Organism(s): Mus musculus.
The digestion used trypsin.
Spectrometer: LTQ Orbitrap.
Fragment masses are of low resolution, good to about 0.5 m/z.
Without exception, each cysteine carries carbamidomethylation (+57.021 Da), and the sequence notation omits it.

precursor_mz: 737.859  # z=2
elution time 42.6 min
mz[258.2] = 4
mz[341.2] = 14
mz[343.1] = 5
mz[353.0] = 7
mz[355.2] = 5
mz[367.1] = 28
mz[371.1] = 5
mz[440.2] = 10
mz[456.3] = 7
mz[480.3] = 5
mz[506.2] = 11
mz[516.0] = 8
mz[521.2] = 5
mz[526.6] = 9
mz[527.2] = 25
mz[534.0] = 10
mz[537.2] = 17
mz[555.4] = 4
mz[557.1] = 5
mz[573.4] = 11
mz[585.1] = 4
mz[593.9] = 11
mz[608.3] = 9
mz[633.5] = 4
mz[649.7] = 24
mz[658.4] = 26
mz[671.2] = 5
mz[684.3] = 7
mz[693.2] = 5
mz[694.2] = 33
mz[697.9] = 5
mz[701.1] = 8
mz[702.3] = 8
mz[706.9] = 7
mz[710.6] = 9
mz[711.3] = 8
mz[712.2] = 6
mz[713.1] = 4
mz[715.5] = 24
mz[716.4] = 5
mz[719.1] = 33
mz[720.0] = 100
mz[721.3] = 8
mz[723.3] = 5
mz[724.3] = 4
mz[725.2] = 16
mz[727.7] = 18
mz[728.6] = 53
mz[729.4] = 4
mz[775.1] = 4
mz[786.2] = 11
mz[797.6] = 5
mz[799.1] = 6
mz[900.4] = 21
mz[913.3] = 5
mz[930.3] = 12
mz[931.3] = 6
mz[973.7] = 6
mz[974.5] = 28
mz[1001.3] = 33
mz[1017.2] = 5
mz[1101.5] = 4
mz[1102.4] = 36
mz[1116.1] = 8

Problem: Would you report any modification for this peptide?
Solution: Yes, as follows: a heavy SILAC label on R13.

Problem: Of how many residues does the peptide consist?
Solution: Residue count: 13.

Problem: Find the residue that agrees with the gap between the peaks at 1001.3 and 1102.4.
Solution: The gap comes to 101.1. The residue that fits is threonine (T), residue mass 101.0.

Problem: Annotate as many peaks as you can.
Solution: 341.2 = y2 +CR[Label:13C(6)] | 440.2 = y3 +V | 527.2 = y4 +S | 658.4 = y5 +M | 786.2 = y6 +Q | 900.4 = y7 +N | 1001.3 = y8 +T | 1102.4 = y9 +T | 608.3 = y10++ +L | 355.2 = b4-H2O | 456.3 = b5-H2O | 557.1 = b6-H2O | 671.2 = b7-H2O | 930.3 = b9-H2O | 728.6 = parent-H2O++

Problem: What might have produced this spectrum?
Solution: TGTLTTNQMSVCR[Label:13C(6)] 99%

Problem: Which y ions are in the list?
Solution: y2, y3, y4, y5, y6, y7, y8, y9 and y10.

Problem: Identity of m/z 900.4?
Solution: The peak at m/z 900.4 is assigned to y7, which represents the last 7 residues (NQMSVCR), charge 1+.

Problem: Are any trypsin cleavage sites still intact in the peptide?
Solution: None were missed.

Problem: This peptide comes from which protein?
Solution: Sarcoplasmic/endoplasmic reticulum calcium ATPase 2 (Atp2a2, O55143), residues 353 to 365; it is shared, with other genes numbering 1.